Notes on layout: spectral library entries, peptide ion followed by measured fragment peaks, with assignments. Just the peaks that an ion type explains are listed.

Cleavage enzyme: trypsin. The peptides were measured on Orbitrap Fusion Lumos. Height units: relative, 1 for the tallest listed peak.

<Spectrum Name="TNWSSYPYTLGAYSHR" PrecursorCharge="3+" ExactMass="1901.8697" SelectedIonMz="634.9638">
<mz>175.119 216.098 562.269 573.785 690.330 785.387 803.415 904.457 1067.518 1164.566 1327.621</mz>
<intensity>0.42 0.23 0.19 0.13 0.86 0.15 0.29 0.59 0.25 1.00 0.22</intensity>
<ion>"y(1)" "b(2)" "y(4)" "y(10)-H2O(2+)" "y(6)" "y(7)-H2O" "y(7)" "y(8)" "y(9)" "y(10)" "y(11)"</ion>
</Spectrum>
Confidence: firm

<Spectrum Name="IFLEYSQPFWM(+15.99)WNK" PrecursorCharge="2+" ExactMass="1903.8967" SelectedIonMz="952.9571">
<mz>159.091 215.139 216.098 217.134 233.165 243.134 245.129 261.159 265.118 293.113 334.123 361.153 374.244 379.162 390.203 406.197 430.208 431.208 447.235 503.284 530.272 553.265 578.245 594.271 716.353 764.328 780.352 814.374 863.418 927.419 960.473 1024.472 1135.506 1175.563 1239.558 1338.631 1402.629 1467.670</mz>
<intensity>0.20 0.07 0.05 0.07 0.78 0.27 0.12 1.00 0.06 0.06 0.11 0.04 0.12 0.04 0.21 0.10 0.04 0.22 0.22 0.06 0.25 0.05 0.25 0.23 0.22 0.11 0.17 0.05 0.07 0.05 0.76 0.49 0.07 0.17 0.08 0.11 0.07 0.06</intensity>
<ion>"Imm-W" "int. LE-CO" "int. SQ" "int. PF-CO" "a(2)" "int. LE" "int. PF" "b(2)" "int. EY-CO" "int. EY" "int. WM(+15.99)" "int. YSQ-H2O" "b(3)" "int. YSQ" "int. FLE" "int. LEY" "y(3)-NH3" "int. PFW" "y(3)" "b(4)" "y(4)-CH4SO" "int. FLEY" "int. PFWM(+15.99)" "y(4)" "y(5)-CH4SO" "int. PFWM(+15.99)W" "y(5)" "y(12)-NH3(2+)" "y(6)-CH4SO" "y(6)" "y(7)-CH4SO" "y(7)" "y(8)-NH3" "y(9)-CH4SO" "y(9)" "y(10)-CH4SO" "y(10)" "y(11)-CH4SO"</ion>
</Spectrum>
Confidence: firm

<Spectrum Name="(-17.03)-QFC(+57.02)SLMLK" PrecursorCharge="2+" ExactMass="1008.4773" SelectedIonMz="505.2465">
<mz>104.053 120.080 129.102 130.086 133.043 147.112 173.129 201.123 217.137 220.075 231.113 242.186 245.132 248.070 259.107 260.197 332.165 343.144 361.155 367.683 391.143 391.238 419.139 445.250 488.160 492.197 573.343 591.355 601.245 734.360 751.387</mz>
<intensity>0.06 0.64 0.22 0.23 0.68 0.53 0.04 0.22 0.15 0.05 0.86 0.06 0.10 0.05 0.31 0.59 0.25 0.10 0.21 0.04 0.03 0.52 0.37 0.04 0.21 0.08 0.04 1.00 0.11 0.05 0.65</intensity>
<ion>"Imm-M" "Imm-F" "y(1)-H2O" "y(1)-NH3" "Imm-C(cam)" "y(1)" "int. SL-CO" "int. SL" "int. LM-CO" "int. C(+57.02)S-CO" "a(2)" "y(2)-H2O" "int. LM" "int. C(+57.02)S" "b(2)" "y(2)" "int. SLM" "int. C(+57.02)SL-H2O" "int. C(+57.02)SL" "y(6)-NH3(2+)" "a(3)" "y(3)" "b(3)" "int. SLML" "b(4)-H2O" "int. C(+57.02)SLM" "y(5)-H2O" "y(5)" "b(5)-H2O" "y(6)-NH3" "y(6)"</ion>
</Spectrum>
Confidence: firm